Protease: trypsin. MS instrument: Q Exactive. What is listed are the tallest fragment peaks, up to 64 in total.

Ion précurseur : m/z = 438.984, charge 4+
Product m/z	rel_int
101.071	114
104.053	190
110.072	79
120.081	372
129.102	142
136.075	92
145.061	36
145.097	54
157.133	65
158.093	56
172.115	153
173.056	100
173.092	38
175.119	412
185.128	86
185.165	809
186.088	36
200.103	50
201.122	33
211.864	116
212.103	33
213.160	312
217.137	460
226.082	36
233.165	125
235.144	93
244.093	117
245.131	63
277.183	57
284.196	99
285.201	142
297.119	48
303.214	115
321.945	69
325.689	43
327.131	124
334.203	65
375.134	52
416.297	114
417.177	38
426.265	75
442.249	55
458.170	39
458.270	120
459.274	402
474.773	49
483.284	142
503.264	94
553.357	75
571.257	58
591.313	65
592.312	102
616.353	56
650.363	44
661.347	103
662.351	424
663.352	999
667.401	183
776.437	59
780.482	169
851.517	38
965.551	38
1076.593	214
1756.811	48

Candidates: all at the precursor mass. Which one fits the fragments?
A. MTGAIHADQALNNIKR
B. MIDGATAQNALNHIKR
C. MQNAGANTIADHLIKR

The answer is B.

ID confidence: confident
What each peak is:
* 101.071 = Q immonium
* 104.053 = M immonium
* 110.072 = H immonium
* 158.093 = y1-NH3
* 175.119 = y1
* 217.137 = a2
* 244.093 = int DGA
* 245.131 = b2
* 277.183 = y4 2+
* 285.201 = y2-H2O
* 303.214 = y2
* 325.689 = y5-NH3 2+
* 334.203 = y5 2+
* 416.297 = y3
* 417.177 = b4
* 426.265 = y7 2+
* 474.773 = y8-NH3 2+
* 483.284 = y8 2+
* 553.357 = y4
* 571.257 = b6-H2O
* 667.401 = y5
* 780.482 = y6
* 851.517 = y7
* 965.551 = y8
* 1076.593 = y9-NH3